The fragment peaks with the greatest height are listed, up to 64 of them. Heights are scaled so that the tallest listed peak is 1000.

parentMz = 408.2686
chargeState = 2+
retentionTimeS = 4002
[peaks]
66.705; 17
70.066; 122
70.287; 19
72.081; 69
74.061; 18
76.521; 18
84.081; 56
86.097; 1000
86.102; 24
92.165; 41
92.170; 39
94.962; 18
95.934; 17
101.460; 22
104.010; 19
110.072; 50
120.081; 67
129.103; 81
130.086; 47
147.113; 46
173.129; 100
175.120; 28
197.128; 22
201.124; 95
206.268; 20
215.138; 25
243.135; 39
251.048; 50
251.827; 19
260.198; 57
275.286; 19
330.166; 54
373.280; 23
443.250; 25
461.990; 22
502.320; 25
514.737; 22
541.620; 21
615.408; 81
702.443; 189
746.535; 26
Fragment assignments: 147.113 y1, 260.198 y2, 373.280 y3, 502.320 y4, 615.408 y5, 702.443 y6, 201.124 b2, 443.250 b4, 129.103 y1-H2O, 130.086 y1-NH3, 173.129 a2, 215.138 int(LE-CO), 243.135 int(LE), 330.166 int(SLE), 84.081 immonium K-NH3, 86.097 immonium L/I
Putative IDs: {"LSLELLK": 0.95}
PTMs: none | Mass error: +7.6 ppm | Bond coverage: 6 of 6 | Order taken from the database: none

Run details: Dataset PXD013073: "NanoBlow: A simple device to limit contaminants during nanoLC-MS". The sample derives from Mus musculus. Experimental condition: material: brain tryptic digest; dose: 100 ng peptide injected. The proteins underwent trypsin digestion. Recorded with HCD fragmentation (instrument: Q Exactive).